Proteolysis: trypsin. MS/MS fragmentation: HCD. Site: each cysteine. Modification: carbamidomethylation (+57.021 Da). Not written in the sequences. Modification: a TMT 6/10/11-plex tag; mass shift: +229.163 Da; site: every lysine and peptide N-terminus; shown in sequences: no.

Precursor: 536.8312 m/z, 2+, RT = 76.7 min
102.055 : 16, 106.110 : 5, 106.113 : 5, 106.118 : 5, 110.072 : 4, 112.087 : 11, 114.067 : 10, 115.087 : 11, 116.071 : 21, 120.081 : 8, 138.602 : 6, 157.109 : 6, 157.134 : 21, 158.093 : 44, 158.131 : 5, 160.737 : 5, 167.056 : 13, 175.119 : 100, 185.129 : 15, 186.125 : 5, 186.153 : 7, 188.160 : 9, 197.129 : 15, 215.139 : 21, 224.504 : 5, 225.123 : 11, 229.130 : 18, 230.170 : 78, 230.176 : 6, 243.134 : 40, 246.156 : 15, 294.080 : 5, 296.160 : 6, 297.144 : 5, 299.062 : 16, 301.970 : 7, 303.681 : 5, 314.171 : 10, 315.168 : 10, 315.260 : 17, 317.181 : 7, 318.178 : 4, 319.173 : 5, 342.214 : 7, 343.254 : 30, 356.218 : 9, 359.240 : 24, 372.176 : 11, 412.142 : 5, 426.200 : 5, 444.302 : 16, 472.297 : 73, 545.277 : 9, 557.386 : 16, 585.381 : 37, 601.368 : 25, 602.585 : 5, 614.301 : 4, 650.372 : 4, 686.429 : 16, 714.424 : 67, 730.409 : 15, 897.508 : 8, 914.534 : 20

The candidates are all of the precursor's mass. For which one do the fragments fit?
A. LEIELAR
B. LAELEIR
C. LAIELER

Candidate A, LEIELAR.

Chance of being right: 0.95
Matched peaks:
y1	175.119
intact tag	230.170
b2	472.297
b4	714.424
y1-NH3	158.093
internal EI	243.134
b3	585.381
b1	343.254
y5	601.368
y3	359.240
internal LA-CO	157.134
internal EI-CO	215.139
y2-NH3	229.130
a1	315.260
E immonium	102.055
a4	686.429
a3	557.386
a2	444.302
y2	246.156
internal LA	185.129
y6	730.409
internal EIE	372.176
internal EI-H2O	225.123
R-NH3 immonium	112.087
internal ELA	314.171
internal IEL	356.218
y3-NH3	342.214
y1-H2O	157.109
internal ELA-H2O	296.160